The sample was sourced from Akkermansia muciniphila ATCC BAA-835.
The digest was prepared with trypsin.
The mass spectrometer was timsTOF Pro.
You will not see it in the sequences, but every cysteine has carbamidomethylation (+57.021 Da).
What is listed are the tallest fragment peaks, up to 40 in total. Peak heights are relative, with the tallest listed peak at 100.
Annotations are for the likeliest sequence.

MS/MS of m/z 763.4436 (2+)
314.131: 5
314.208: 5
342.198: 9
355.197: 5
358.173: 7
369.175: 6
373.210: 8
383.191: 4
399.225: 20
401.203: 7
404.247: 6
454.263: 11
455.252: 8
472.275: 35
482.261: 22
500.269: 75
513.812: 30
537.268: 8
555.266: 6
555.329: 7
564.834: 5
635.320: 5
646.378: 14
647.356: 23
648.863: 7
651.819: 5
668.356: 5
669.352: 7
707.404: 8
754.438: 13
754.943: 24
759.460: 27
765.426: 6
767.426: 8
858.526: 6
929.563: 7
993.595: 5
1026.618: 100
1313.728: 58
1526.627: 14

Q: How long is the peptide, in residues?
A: It contains 15 residues.

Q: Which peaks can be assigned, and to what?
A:
m/z 404.247: y4
m/z 646.378: y6 +LE
m/z 759.460: y7 +I
m/z 858.526: y8 +V
m/z 929.563: y9 +A
m/z 1026.618: y10 +P
m/z 513.812: y10²⁺
m/z 1313.728: y13 +EGT
m/z 342.198: b3 +LVE
m/z 399.225: b4 +G
m/z 500.269: b5 +T
m/z 668.356: b7 +PA
m/z 767.426: b8 +V
m/z 993.595: b10 +IL
m/z 555.329: y11-H2O²⁺
m/z 648.863: y13-NH3²⁺
m/z 482.261: b5-H2O
m/z 314.208: a3
m/z 472.275: a5
m/z 754.438: precursor-H2O²⁺

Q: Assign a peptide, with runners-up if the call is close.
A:
- LVEGTPAVILEAVSK [99%]

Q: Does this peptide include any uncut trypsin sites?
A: No site was missed.

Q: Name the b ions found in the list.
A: b3, b4, b5, b7, b8 and b10.

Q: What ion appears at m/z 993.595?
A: The signal at m/z 993.595 is annotated b10: the first 10 residues (LVEGTPAVIL), charge 1+.

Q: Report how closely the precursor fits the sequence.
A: Using the theoretical m/z of 763.4454, one obtains an error of -2.4 ppm.